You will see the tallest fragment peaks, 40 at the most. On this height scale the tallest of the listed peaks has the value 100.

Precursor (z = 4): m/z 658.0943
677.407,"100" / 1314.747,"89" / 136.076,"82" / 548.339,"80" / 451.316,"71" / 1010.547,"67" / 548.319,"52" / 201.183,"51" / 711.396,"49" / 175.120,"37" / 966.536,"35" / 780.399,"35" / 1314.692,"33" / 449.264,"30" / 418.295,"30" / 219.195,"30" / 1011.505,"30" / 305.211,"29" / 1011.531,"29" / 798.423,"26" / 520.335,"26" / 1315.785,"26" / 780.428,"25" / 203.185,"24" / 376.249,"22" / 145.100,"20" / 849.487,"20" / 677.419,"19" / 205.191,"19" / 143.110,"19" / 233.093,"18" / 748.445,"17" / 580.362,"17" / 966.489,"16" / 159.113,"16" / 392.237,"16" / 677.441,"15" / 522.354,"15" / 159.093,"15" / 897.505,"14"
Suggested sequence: [iTRAQ8plex]-SGVYSVSVGGSDAYFTAPEK[iTRAQ8plex] (0.99)
Modifications: an iTRAQ 8-plex tag on the N-terminus and an iTRAQ 8-plex tag on K20
Chemical formula: C104[13C]14H181N27[15N]2O38
Calculated monoisotopic mass: 2628.3533 Da
Error: -2.0 ppm
Protein's organism: Felis catus
Order not shown by the fragments: S7-F15
Ion assignments: Y immonium at 136.076, whole tag at 305.211, b1 at 392.237, b2 at 449.264, y1 at 451.316, a3 at 520.335, b3 at 548.339, y2 at 580.362, y3 at 677.419, b4 at 711.396, y4 at 748.445, b5-H2O at 780.428, b5 at 798.423, y5 at 849.487, b6 at 897.505, b7-H2O at 966.536

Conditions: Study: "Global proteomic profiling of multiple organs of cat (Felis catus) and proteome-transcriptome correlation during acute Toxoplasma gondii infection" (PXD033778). The sample was obtained from Felis catus. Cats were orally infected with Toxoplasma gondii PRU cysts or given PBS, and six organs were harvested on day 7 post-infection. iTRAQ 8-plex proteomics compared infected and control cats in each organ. Conditions of this sample: time: 7 days post-infection. Enzyme used for proteolysis: trypsin. These spectra were measured on TripleTOF 5600.